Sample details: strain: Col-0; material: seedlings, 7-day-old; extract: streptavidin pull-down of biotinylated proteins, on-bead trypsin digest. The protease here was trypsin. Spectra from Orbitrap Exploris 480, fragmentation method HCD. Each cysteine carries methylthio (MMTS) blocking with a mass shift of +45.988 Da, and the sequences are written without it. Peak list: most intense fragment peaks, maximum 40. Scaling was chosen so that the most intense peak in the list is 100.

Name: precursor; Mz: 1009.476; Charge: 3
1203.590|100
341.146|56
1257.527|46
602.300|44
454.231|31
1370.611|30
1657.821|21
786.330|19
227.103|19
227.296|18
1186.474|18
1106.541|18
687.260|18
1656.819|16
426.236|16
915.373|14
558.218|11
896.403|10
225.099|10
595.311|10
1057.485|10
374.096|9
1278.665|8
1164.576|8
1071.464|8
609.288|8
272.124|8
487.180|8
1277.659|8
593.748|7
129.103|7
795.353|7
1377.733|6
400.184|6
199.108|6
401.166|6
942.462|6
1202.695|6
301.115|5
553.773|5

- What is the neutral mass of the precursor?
  Mass (neutral) 3025.406 Da, computed as (m/z − 1.00728) × 3.

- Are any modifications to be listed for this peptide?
  Yes, record formylation on K9.

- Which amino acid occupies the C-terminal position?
  Lysine (K)

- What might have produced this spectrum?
  SHCIAEVEK[+27.9949]DAIPENLPPLTADFAEDK
ID confidence: probable, 90%
Also possible: n/a

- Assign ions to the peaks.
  [(129.10, "y1-H2O"), (199.11, "internal-PE-CO"), (225.10, "b2"), (227.10, "internal-PE"), (272.12, "internal-K[+27.9949]D"), (341.15, "internal-PEN"), (374.10, "b3"), (401.17, "internal-EK[+27.9949]D"), (454.23, "internal-IPEN"), (487.18, "b4"), (553.77, "y10(2+)"), (558.22, "b5"), (593.75, "b10(2+)"), (595.31, "internal-PPLTAD"), (602.30, "y11(2+)"), (609.29, "y5"), (687.26, "b6"), (786.33, "b7"), (795.35, "y7"), (896.40, "y8"), (915.37, "b8"), (1071.46, "b9"), (1106.54, "y10"), (1203.59, "y11"), (1257.53, "b11"), (1370.61, "b12"), (1656.82, "y15"), (1657.82, "y15 iso1")]

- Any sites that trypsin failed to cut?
  None present.

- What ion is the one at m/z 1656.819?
  m/z: 1656.819 | Ion: y15 | Description: the last 15 residues (PENLPPLTADFAEDK), charge 1+